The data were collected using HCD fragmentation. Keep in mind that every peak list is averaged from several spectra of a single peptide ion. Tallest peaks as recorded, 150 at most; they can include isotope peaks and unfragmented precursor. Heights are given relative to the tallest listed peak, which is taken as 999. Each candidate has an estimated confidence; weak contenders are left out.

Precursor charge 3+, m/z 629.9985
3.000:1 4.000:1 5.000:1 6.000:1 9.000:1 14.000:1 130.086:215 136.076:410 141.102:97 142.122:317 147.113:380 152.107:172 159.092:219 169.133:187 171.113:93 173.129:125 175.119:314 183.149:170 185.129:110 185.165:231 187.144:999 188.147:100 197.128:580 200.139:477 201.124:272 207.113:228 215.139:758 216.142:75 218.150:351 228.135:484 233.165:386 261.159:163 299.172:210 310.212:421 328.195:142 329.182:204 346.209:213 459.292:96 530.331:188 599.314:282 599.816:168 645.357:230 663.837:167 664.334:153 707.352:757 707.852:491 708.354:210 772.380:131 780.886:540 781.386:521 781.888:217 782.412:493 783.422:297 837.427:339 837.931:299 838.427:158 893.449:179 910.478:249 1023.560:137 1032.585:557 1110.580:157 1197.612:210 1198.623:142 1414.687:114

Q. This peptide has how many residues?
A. Residues: 17.

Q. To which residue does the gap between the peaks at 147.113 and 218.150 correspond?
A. The gap is 71.037, which matches alanine (A), residue mass 71.037.

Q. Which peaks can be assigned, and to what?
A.
147.11,y1 +K
218.15,y2 +A
346.21,y3 +Q
459.29,y4 +I
530.33,y5 +A
645.36,y6 +D
782.41,y7 +H
910.48,y8 +Q
1023.56,y9 +L
1110.58,y10 +S
1197.61,y11 +S
599.31,y11^2
663.84,y12^2 +E
707.35,y13^2 +S
780.89,y14^2 +F
837.43,y15^2 +L
215.14,b2 +LT
130.09,y1-17
200.14,y2-18
201.12,y2-17
328.20,y3-18
329.18,y3-17
893.45,y8-17
197.13,b2-18
310.21,b3-18
187.14,a2
185.13,internal-AI
233.17,internal-LF-28
261.16,internal-LF
188.15,a2 iso1
216.14,b2 iso1
599.82,y11^2 iso1
664.33,y12^2 iso1
707.85,y13^2 iso1
708.35,y13^2 iso2
781.39,y14^2 iso1
781.89,y14^2 iso2
783.42,y7 iso1
837.93,y15^2 iso1
838.43,y15^2 iso2
1198.62,y11 iso1

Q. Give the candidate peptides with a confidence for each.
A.
#1 LTLFSESSLQHDAIQAK | 0.99